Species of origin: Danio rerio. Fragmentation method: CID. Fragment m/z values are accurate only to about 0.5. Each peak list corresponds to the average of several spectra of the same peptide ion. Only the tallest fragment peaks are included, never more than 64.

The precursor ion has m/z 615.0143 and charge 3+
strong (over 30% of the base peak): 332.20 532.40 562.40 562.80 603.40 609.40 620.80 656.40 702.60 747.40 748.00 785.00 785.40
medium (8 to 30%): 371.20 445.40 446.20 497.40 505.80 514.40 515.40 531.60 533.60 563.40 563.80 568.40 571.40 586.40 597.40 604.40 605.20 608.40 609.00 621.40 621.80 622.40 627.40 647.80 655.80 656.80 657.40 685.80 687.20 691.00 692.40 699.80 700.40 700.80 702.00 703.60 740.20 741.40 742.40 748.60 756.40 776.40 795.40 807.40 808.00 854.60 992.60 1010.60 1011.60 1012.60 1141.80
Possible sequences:
* TQGNIINLSSLVASIGQK (0.99)
Mods: none
Formula: C79H139N23O27
Calculated mass: 1842.0211 Da
Order taken from the database: T1-Q2, G3-I6, N7-L8, S9-L11, Q17-K18
Matched peaks: 332.20 (y3+), 445.40 (y4+), 514.40 (b5+ or y5-H2O+), 532.40 (y5+), 533.60 (y5+ M+1), 562.40 (b11-H2O++), 571.40 (b11++), 586.40 (y6-NH3+), 603.40 (y6+), 604.40 (y6+ M+1), 609.00 (y12++), 620.80 (b12++), 627.40 (b6+), 656.40 (b13++), 702.60 (y7+), 703.60 (y7+ M+1), 747.40 (b15-H2O++), 756.40 (b15++), 785.00 (b16++), 807.40 (y16++), 854.60 (b8+), 1141.80 (b11+)